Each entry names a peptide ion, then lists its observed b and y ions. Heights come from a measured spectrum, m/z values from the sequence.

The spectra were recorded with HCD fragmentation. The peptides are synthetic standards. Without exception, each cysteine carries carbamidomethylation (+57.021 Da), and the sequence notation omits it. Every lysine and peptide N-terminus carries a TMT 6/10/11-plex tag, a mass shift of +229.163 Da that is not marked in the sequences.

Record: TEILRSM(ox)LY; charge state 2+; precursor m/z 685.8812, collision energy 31
```
[182.081,22] = y1
[295.165,38] = y2
[331.218,41] = b1
[421.768,75] = b5^2
[460.260,84] = b2
[465.285,29] = b6^2
[538.802,59] = b7^2
[573.345,100] = b3
[595.344,65] = b8^2
[798.418,14] = y6
[911.502,39] = y7
[1040.544,33] = y8
```

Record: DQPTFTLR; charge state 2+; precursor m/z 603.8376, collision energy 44
```
[175.119,100] = y1
[288.203,16] = y2
[345.197,98] = b1
[389.251,9] = y3
[473.256,98] = b2
[536.319,6] = y4
[570.308,10] = b3
[637.367,6] = y5
[671.356,41] = b4
[734.420,28] = y6
[818.425,28] = b5
[862.478,53] = y7
[919.472,9] = b6
[1032.556,7] = b7
```

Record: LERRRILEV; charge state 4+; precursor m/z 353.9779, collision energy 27
```
[118.086,10] = y1
[314.205,10] = b5^3
[314.538,24] = y7^3
[314.703,3] = b3^2
[315.203,3] = y5^2
[351.900,10] = b6^3
[389.594,17] = b7^3
[432.608,100] = b8^3
[472.297,21] = b2
[473.297,3] = y4
```

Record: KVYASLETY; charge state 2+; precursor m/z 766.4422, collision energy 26
```
[182.081,5] = y1
[283.129,11] = y2
[412.171,1] = y3
[460.802,7] = b4^2
[504.318,16] = b5^2
[560.860,23] = b6^2
[587.428,4] = b1
[625.381,100] = b7^2
[675.905,78] = b8^2
[686.497,4] = b2
[849.560,4] = b3
[920.597,7] = b4
[1007.629,7] = b5
[1120.713,7] = b6
[1249.756,14] = b7
[1350.803,1] = b8
```

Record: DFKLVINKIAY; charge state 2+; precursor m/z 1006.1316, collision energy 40
```
[345.197,78] = b1
[492.266,27] = b2
[723.460,31] = y4
[823.534,100] = b8^2
[834.037,54] = y10^2
[837.503,30] = y5
[849.523,89] = b3
[880.076,59] = b9^2
[915.595,18] = b10^2
[950.587,30] = y6
[962.608,71] = b4
[1049.656,16] = y7
[1061.676,76] = b5
[1162.740,21] = y8
[1174.760,33] = b6
[1288.803,31] = b7
```

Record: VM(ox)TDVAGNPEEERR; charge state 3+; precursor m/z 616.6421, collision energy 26
```
[166.114,60] = y2^2
[175.119,16] = y1
[230.635,14] = y3^2
[295.156,13] = y4^2
[329.239,5] = b1
[331.220,7] = y2
[408.204,20] = y6^2
[465.225,4] = y7^2
[476.274,1] = b2
[493.736,5] = y8^2
[529.255,4] = y9^2
[578.789,100] = y10^2
[589.305,5] = y4
[636.302,6] = y11^2
[686.826,2] = y12^2
[692.349,34] = b4
[760.344,6] = y13^2
[791.417,9] = b5
[815.401,11] = y6
[837.404,13] = b13^2
[862.454,4] = b6
[919.476,5] = b7
[1033.519,8] = b8
[1259.614,2] = b10
[1388.656,2] = b11
[1517.699,9] = b12
[1519.681,1] = y13
```

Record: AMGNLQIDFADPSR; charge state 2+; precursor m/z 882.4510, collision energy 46
```
[175.119,53] = y1
[262.151,6] = y2
[301.207,31] = b1
[359.204,100] = y3
[432.248,14] = b2
[489.269,13] = b3
[603.312,37] = b4
[692.336,5] = y6
[716.396,10] = b5
[844.455,7] = b6
[1072.566,2] = b8
```

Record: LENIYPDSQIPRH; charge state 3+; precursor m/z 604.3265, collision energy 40
```
[156.077,9] = y1
[312.178,1] = y2
[343.254,11] = b1
[409.231,19] = y3
[472.297,25] = b2
[475.246,2] = y8^2
[522.315,5] = y4
[586.340,100] = b3
[650.373,2] = y5
[699.424,31] = b4
[737.405,17] = y6
[852.432,6] = y7
[862.487,4] = b5
[949.485,17] = y8
```

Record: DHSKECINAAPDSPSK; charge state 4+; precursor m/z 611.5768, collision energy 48
```
[241.632,20] = b2^2
[280.684,32] = y3^2
[285.148,11] = b3^2
[309.520,21] = b4^3
[324.200,4] = y4^2
[345.197,50] = b1
[352.534,42] = b5^3
[376.276,61] = y1
[405.878,57] = b6^3
[430.240,2] = y6^2
[443.573,6] = b7^3
[463.308,100] = y2
[463.777,29] = b4^2
[481.587,17] = b8^3
[482.256,27] = b2
[505.266,7] = b9^3
[528.298,58] = b5^2
[560.361,90] = y3
[569.288,7] = b3
[608.313,66] = b6^2
[647.393,50] = y4
[664.855,13] = b7^2
[700.370,1] = y15^3
[721.877,62] = b8^2
[757.395,11] = b9^2
[762.419,15] = y5
[792.914,2] = b10^2
[859.472,18] = y6
[1328.703,1] = b7
```

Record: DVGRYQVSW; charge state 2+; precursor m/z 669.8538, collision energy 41
```
[205.097,53] = y1
[292.129,90] = y2
[329.198,53] = b4^2
[345.197,100] = b1
[391.198,8] = y3
[410.729,14] = b5^2
[444.266,49] = b2
[474.759,47] = b6^2
[501.287,39] = b3
[524.293,10] = b7^2
[567.809,15] = b8^2
[657.388,5] = b4
[820.451,22] = b5
[838.421,2] = y6
[895.442,10] = y7
[948.510,8] = b6
[994.510,92] = y8
```

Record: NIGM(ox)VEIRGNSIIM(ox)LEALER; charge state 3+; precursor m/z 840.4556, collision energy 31
```
[175.119,67] = y1
[344.213,33] = b1
[488.283,33] = y4
[815.951,100] = y14^2
[889.465,67] = b6
```

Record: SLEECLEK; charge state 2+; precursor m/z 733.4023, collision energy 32
```
[317.202,67] = b1
[376.276,100] = y1
[430.286,44] = b2
[505.318,47] = y2
[559.329,78] = b3
[618.402,32] = y3
[688.371,66] = b4
[778.433,60] = y4
[848.402,44] = b5
[907.476,62] = y5
[961.486,34] = b6
[1036.518,45] = y6
[1090.529,58] = b7
[1149.602,35] = y7
```